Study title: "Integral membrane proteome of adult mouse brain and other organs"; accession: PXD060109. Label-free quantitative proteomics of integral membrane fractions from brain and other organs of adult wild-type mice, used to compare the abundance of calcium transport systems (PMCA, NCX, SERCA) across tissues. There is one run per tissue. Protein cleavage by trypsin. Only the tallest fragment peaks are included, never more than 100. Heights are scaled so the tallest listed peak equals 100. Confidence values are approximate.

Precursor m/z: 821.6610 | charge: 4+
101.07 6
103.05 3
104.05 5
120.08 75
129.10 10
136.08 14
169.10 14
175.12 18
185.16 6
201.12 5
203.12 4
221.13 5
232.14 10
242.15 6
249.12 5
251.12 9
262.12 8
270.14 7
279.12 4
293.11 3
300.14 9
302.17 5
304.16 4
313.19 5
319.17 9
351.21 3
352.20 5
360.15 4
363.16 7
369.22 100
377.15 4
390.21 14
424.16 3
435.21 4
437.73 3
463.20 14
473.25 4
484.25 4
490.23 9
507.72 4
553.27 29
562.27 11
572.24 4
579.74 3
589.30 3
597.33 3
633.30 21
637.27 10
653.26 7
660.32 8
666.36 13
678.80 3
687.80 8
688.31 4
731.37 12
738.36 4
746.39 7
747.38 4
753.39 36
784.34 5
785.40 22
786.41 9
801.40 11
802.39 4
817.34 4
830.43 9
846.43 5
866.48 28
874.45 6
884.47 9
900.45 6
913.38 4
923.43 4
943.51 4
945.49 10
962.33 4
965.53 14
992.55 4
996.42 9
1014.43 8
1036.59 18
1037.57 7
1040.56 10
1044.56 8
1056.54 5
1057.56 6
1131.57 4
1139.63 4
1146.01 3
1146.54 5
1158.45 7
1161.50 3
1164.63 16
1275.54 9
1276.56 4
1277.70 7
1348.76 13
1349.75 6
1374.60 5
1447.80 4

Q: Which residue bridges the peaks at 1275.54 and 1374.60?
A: For a gap of 99.06, the match is valine (V), with residue mass 99.07.

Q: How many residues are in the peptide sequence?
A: Length: 29 residues.

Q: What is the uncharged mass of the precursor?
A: 3282.615 Da [(m/z − 1.00728) × 4].

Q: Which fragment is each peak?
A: {"175.12": "y1", "232.14": "y2", "319.17": "y3", "390.21": "y4", "553.27": "y5", "666.36": "y6", "753.39": "y7", "866.48": "y8", "965.53": "y9", "1036.59": "y10", "1164.63": "y11", "1277.70": "y12", "1348.76": "y13", "1447.80": "y14", "377.15": "b3", "490.23": "b4", "637.27": "b5", "784.34": "b6", "913.38": "b7", "1014.43": "b8", "1161.50": "b9", "1275.54": "b10", "1374.60": "b11", "996.42": "b8-H2O", "169.10": "int. PA", "201.12": "int. LS", "221.13": "int. TF-CO", "242.15": "int. QI", "249.12": "int. TF", "262.12": "int. FN", "300.14": "int. PAM", "313.19": "int. AIQ", "363.16": "int. TFN", "424.16": "int. M[Oxidation]FE", "463.20": "int. PAMY", "562.27": "int. PAMYV", "633.30": "int. PAMYVA", "101.07": "Q immonium", "104.05": "M immonium", "120.08": "F immonium", "136.08": "Y immonium"}

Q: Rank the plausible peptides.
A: M[Oxidation]TQIM[Oxidation]FETFNVPAMYVAIQAVLSLYASGR - secure, 99%
Likely interfering peptide: FMEYEM[Oxidation]DLTFVGVVGMLDPPR (3+), giving b2 279.12, y3 369.22, y4 484.25, y5 597.33, y7 785.40, y8 884.47, b7 962.33, y11 1139.63